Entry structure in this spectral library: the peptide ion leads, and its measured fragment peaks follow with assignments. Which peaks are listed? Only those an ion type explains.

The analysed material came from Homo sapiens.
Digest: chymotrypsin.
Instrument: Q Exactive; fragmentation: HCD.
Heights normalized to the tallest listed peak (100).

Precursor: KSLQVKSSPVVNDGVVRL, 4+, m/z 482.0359
• 132.1020: 15 [y_1]
• 169.1334: 27 [int(PV-CO)]
• 197.1281: 20 [int(PV)]
• 230.0773: 15 [int(ND)]
• 288.2028: 12 [y_2]
• 387.2709: 100 [y_3]
• 420.7496: 11 [b_8-H2O++]
• 429.7553: 34 [b_8++]
• 478.2798: 14 [b_9++]
• 486.3405: 22 [y_4]
• 518.8115: 23 [b_10-H2O++]
• 527.8162: 50 [b_10++]
• 543.3610: 88 [y_5]
• 556.3456: 36 [b_5]
• 658.3873: 49 [y_6]
• 754.4218: 13 [y_7-H2O]
• 772.4303: 55 [y_7]
Match probability: 0.99

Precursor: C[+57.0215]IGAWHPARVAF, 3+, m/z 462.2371
• 120.0810: 31 [immonium F]
• 133.0430: 13 [a_1]
• 159.0916: 18 [immonium W]
• 166.0863: 30 [y_1]
• 246.1269: 78 [a_2]
• 274.1216: 5 [b_2]
• 296.1522: 3 [int(WH-CO)]
• 324.1458: 7 [int(WH)]
• 330.6949: 9 [y_6++]
• 399.2243: 17 [y_7++]
• 452.2033: 9 [int(GAWH)]
• 492.2597: 4 [y_8++]
• 495.3023: 3 [int(PARVA)]
• 556.2935: 23 [y_10++]
• 563.3344: 6 [y_5]
• 612.8333: 4 [y_11++]
• 660.3824: 100 [y_6]
• 797.4404: 14 [y_7]
Match probability: 0.99

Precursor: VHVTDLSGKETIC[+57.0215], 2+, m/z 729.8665
• 179.0484: 25 [y_1]
• 209.1395: 16 [a_2]
• 237.1343: 100 [b_2]
• 292.1323: 10 [y_2]
• 336.2026: 42 [b_3]
• 437.2498: 4 [b_4]
• 552.2777: 8 [b_5]
• 575.2977: 7 [b_11-H2O++]
• 584.3044: 8 [b_11++]
• 631.8413: 4 [b_12-H2O++]
• 640.8453: 4 [b_12++]
• 665.3611: 8 [b_6]
• 680.3310: 12 [y_12++]
• 707.3389: 8 [y_6]
• 720.8600: 4 [p-H2O++]
• 752.3960: 4 [b_7]
• 794.3698: 10 [y_7]
• 907.4535: 6 [y_8]
• 1022.4832: 6 [y_9]
• 1048.5483: 3 [b_10-H2O]
• 1105.5171: 3 [y_10-H2O]
• 1123.5294: 25 [y_10]
• 1167.6016: 4 [b_11]
• 1204.5853: 3 [y_11-H2O]
• 1222.5970: 24 [y_11]
• 1280.6903: 4 [b_12]
Match probability: 0.99